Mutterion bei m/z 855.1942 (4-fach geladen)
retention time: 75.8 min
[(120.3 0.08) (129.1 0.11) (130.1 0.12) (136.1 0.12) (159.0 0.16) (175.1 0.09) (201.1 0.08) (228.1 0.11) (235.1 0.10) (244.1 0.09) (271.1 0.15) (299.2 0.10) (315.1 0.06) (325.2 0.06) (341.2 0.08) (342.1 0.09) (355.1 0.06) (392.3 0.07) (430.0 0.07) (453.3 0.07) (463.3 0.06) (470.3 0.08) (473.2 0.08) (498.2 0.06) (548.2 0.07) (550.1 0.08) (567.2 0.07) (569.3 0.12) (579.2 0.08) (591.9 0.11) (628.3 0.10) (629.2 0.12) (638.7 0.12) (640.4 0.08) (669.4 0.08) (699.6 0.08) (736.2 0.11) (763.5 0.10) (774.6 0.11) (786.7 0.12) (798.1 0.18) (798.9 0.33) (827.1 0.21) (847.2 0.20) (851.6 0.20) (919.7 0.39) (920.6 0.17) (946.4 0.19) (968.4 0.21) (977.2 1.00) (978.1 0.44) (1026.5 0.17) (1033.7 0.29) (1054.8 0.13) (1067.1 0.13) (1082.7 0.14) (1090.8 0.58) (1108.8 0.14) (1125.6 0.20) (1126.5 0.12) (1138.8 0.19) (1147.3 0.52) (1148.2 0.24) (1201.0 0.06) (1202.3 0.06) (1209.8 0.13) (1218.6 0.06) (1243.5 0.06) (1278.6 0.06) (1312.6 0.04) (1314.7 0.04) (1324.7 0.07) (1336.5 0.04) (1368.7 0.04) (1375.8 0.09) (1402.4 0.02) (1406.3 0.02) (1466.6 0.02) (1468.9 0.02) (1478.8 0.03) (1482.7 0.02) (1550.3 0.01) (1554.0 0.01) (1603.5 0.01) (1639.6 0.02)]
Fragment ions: 977.2: y18++, 1090.8: y20++, 1147.3: y21++, 919.7: y17++, 1033.7: y19++, 1125.6: b12, 1026.5: b11, 159.0: imm. W, 271.1: b3, 1108.8: y9, 1209.8: y10, 569.3: b7, 1126.5: b12 M+1, 175.1: y1, 1375.8: y25++, 342.1: b4, 640.4: y5-H2O or a8, 470.3: a6, 1324.7: a14, 430.0: y7++, 498.2: b6, 325.2: b4-NH3
Peptide call: AAQAGVAVGDWVLNIDGENAGSLTHIEAQNKIR
Confidence: 0.99
Modifications: none
Error: +1.2 ppm
Matched intensity: 42%
From protein: PDZ and LIM domain protein 7 (Pdlim7, Q3TJD7)
Order taken from the database: A1-Q3, G5-V6, G9-W11, G17-L23, H25-I26, E27-I32

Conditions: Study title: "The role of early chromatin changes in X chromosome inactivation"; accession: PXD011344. The material is from Mus musculus. Sample conditions: strain: TX1072 female embryonic stem cell line or derived clone; material: embryonic stem cell nuclear extract; extract: anti-FLAG immunoprecipitation, on-bead digest. Digestion: trypsin. Fragment spectra were generated by HCD and measured on Orbitrap Fusion. Fragments were measured at unit resolution, so match them within 0.5 m/z.